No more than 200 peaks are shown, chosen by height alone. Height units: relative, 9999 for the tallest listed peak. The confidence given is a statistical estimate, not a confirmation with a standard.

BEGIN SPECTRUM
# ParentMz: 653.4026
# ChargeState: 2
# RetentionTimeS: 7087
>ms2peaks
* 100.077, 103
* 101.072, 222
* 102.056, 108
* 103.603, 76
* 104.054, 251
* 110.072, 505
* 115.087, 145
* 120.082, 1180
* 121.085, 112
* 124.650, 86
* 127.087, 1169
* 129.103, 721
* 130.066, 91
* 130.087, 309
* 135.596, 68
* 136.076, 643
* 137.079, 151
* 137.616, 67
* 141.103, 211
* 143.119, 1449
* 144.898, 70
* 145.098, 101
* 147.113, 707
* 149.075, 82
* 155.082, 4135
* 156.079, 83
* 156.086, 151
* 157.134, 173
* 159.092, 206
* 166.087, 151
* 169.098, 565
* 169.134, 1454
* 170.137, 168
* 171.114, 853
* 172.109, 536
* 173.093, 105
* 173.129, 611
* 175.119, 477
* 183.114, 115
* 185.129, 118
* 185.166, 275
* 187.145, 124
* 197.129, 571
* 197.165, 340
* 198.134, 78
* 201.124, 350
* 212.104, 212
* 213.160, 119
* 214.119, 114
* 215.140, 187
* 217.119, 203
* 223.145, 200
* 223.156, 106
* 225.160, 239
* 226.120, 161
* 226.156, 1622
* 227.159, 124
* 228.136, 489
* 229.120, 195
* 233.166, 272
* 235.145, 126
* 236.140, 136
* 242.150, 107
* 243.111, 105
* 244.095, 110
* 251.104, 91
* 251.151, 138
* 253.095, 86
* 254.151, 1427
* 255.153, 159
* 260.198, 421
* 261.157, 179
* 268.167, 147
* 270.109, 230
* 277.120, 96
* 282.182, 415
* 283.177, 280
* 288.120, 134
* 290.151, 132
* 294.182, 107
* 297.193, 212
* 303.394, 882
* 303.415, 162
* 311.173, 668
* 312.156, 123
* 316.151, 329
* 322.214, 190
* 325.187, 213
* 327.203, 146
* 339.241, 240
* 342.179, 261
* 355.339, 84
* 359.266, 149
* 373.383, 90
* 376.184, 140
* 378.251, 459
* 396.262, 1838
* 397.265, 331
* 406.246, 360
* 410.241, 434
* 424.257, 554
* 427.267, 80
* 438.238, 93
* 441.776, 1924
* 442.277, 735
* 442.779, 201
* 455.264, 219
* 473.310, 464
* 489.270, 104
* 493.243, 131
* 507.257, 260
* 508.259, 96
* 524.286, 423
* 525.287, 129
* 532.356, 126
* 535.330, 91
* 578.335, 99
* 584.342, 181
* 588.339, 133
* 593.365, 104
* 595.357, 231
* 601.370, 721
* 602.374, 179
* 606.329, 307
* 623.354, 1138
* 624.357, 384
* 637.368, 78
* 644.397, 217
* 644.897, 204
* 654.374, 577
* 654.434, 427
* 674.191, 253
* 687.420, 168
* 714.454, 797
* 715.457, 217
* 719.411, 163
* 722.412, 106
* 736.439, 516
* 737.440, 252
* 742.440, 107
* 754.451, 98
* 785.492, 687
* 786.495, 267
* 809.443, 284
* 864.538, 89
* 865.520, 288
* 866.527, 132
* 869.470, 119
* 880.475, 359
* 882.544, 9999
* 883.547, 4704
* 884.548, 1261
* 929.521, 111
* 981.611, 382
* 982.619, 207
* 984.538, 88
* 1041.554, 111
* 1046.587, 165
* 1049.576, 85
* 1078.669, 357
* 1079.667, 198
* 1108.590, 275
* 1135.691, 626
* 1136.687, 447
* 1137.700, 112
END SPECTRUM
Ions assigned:
y1+ +K 147.113
y2+ +L 260.198
y3+ +V 359.266
y4+ +N 473.310
y5+ +Q 601.370
y6+ +I 714.454
y7+ +A 785.492
y8+ +P 882.544
y8++ 441.776
y9+ +V 981.611
y10+ +P 1078.669
y11+ +G 1135.691
b2+ +GI 171.114
b3+ +G 228.136
b4+ +P 325.187
b5+ +V 424.257
y1-H2O+ 129.103
y1-NH3+ 130.087
y5-NH3+ 584.342
y8-NH3+ 865.520
b5-H2O+ 406.246
b8-H2O+ 687.420
b10-H2O+ 929.521
a2+ 143.119
a4+ 297.193
a5+ 396.262
p-H2O++ 644.397
internal GP-CO 127.087
internal PA-CO 141.103
internal GP 155.082
internal AI-CO 157.134
internal PA 169.098
internal PV-CO 169.134
internal AI 185.129
internal VL-CO 185.166
internal PV 197.129
internal VL 213.160
internal NV 214.119
internal IQ 242.150
internal QN 243.111
internal GPV 254.151
internal IGP 268.167
internal PAI 282.182
internal PVP 294.182
internal NVL 327.203
internal QNV 342.179
internal PAIQ 410.241
internal IQNV 455.264
internal PAIQN 524.286
internal PAIQNV 623.354
imm Q 101.072
internal GP iso1 156.086
internal PV-CO iso1 170.137
internal PV iso1 198.134
internal GPV iso1 255.153
a5+ iso1 397.265
y8++ iso1 442.277
y8++ iso2 442.779
internal PAIQN iso1 525.287
y5+ iso1 602.374
internal PAIQNV iso1 624.357
p-H2O++ iso1 644.897
y6+ iso1 715.457
y7+ iso1 786.495
y8-NH3+ iso1 866.527
y8+ iso1 883.547
y8+ iso2 884.548
y9+ iso1 982.619
y10+ iso1 1079.667
y11+ iso1 1136.687
y11+ iso2 1137.700
Sequence: GIGPVPAIQNVLK (prob. 99%)
PTMs: none | Intensity explained: 70% | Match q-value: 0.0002 | Taxon: Drosophila melanogaster | Termini: one end was not made by the enzyme

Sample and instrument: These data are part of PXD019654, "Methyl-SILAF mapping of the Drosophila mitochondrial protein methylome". The sample was sourced from Drosophila melanogaster. Cleavage enzyme: trypsin. The fragmentation method was HCD.